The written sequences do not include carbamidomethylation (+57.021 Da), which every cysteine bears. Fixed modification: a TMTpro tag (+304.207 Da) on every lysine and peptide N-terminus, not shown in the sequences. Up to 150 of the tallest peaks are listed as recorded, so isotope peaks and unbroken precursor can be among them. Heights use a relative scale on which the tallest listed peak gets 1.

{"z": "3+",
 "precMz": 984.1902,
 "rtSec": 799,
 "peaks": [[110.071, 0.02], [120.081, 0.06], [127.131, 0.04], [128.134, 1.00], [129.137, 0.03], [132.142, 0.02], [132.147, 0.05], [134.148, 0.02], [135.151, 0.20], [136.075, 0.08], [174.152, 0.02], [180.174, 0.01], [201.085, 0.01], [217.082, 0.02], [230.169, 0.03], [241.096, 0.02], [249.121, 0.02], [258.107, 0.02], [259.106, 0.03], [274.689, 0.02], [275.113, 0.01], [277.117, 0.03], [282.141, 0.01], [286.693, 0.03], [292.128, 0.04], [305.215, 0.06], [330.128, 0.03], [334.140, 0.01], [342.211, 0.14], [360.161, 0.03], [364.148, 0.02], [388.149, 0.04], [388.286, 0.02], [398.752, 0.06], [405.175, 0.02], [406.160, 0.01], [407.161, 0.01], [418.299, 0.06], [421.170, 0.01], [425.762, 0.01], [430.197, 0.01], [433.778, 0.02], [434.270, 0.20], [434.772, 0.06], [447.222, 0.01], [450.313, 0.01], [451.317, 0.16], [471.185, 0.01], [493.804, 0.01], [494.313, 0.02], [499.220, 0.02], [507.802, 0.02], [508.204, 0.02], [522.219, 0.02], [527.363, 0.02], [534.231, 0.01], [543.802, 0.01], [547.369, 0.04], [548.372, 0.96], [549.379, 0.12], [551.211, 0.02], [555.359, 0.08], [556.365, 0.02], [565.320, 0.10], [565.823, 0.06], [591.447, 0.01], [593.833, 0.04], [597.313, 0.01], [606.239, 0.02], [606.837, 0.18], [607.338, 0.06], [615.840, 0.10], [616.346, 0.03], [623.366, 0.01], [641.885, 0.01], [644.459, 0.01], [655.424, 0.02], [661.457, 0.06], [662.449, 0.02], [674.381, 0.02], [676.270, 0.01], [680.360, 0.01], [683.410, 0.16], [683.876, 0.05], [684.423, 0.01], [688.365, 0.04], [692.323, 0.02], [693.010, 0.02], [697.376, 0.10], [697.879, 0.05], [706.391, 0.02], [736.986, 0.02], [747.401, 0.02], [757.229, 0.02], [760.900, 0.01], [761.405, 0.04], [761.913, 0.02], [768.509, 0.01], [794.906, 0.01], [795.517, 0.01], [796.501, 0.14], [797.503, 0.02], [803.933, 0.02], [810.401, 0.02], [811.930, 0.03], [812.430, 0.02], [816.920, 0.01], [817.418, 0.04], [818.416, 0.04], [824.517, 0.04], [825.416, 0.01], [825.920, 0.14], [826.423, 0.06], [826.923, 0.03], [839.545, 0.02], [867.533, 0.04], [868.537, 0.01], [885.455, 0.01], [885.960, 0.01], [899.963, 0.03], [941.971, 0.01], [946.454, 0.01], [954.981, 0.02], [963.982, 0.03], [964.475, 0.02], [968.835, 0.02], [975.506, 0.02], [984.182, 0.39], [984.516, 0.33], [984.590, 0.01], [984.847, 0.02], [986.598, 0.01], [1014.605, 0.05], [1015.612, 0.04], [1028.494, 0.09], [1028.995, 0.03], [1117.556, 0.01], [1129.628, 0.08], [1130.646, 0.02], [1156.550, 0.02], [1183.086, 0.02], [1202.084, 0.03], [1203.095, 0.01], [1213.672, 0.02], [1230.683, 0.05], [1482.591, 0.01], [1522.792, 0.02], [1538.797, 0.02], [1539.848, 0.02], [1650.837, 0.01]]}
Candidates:
1) LHQLAFDTYQEFEEAYIPK (99%)
Modified residues: only the fixed ones | Calculated monoisotopic mass: 2949.5410 Da | Matched intensity: 84% | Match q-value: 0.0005 | Protein: Somatotropin (GH1, P01241) | Location: 46-64 | Organism: Homo sapiens | Precursor neutral mass: 2949.549 Da
What each peak is: y1 451.32 | y2 548.37 | y2 2+ 274.69 | y3 661.46 | y4 824.52 | b1 418.30 | b2 555.36 | b3 683.41 | b3 2+ 342.21 | b4 796.50 | b4 2+ 398.75 | b5 867.53 | b5 2+ 434.27 | b6 1014.61 | b6 2+ 507.80 | b7 1129.63 | b7 2+ 565.32 | b8 1230.68 | b8 2+ 615.84 | b9 2+ 697.38 | b10 2+ 761.41 | b11 1650.84 | b11 2+ 825.92 | b13 2+ 963.98 | b14 2+ 1028.49 | b17 2+ 1202.08 | b5-NH3 2+ 425.76 | b8-NH3 1213.67 | b8-H2O 2+ 606.84 | b9-H2O 2+ 688.37 | b11-H2O 2+ 816.92 | b11-NH3 2+ 817.42 | b13-H2O 2+ 954.98 | a2 527.36 | a3 655.42 | precursor 3+ 984.18 | internal-EA 201.09 | internal-DT 217.08 | internal-EF-CO 249.12 | internal-QE 258.11 | internal-EF-H2O 259.11 | internal-EF 277.12 | internal-YQ 292.13 | internal-EEA 330.13 | internal-AFD 334.14 | internal-FDT 364.15 | internal-EFE-H2O 388.15 | internal-QEF 405.18 | internal-EFE 406.16 | internal-YQE 421.17 | internal-LAFD 447.22 | internal-DTYQ 508.20 | internal-TYQE 522.22 | imm. H 110.07 | imm. F 120.08 | imm. Y 136.08 | tag ion 305.22 | tag reporter 127.13 | tag reporter 128.13 | tag reporter 129.14 | tag reporter 132.14 | tag reporter 132.15 | tag reporter 134.15 | tag reporter 135.15 | b5 2+ iso1 434.77 | y2 iso1 549.38 | b2 iso1 556.37 | b7 2+ iso1 565.82 | b8-H2O 2+ iso1 607.34 | b8 2+ iso1 616.35 | b9 2+ iso1 697.88 | b10 2+ iso1 761.91 | b4 iso1 797.50 | b11 2+ iso1 826.42 | b11 2+ iso2 826.92 | b5 iso1 868.54 | b13 2+ iso1 964.48 | precursor 3+ iso1 984.52 | precursor 3+ iso2 984.85 | b6 iso1 1015.61 | b14 2+ iso1 1029.00

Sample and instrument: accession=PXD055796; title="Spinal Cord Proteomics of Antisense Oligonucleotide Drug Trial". The sample originates from Homo sapiens. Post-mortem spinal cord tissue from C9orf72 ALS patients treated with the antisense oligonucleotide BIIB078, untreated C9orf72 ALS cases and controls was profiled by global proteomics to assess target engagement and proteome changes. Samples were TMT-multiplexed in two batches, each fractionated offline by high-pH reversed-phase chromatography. Sample conditions: run type: fraction series; material: spinal cord tissue; extract: high-pH reversed-phase peptide fraction; fraction: 87. Digest: trypsin. Acquisition details: instrument Orbitrap Astral, fragmentation HCD.